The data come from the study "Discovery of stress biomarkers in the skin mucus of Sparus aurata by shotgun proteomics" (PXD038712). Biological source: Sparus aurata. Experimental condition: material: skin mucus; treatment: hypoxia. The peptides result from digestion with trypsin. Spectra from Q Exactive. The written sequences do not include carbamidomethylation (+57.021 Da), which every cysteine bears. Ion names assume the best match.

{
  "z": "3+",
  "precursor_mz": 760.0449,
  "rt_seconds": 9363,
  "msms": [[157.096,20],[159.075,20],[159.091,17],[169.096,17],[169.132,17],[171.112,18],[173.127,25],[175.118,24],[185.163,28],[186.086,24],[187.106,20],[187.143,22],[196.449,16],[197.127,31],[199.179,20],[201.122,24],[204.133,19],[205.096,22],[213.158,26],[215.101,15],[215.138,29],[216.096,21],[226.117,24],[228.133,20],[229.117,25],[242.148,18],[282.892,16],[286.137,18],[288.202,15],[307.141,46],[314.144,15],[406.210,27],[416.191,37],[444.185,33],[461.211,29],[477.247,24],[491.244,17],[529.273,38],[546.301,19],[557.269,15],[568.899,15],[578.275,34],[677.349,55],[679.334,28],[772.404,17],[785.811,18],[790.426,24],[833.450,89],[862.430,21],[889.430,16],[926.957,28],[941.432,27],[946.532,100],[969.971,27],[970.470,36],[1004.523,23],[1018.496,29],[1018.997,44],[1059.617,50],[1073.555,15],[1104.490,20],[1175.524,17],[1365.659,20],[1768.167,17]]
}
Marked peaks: 677.35 [y7]; 578.28 [y6]; 941.43 [b8]; 790.43 [y8]; 1004.52 [y10]; 187.11 [y2-NH3]; 1104.49 [b9]; 204.13 [y2]; 1175.52 [b10]; 491.24 [y5]
Candidate sequences:
1) AEFEVHEVYAVDVLVSTGEGK (0.90)
Modifications: none
Mass error: -1.6 ppm
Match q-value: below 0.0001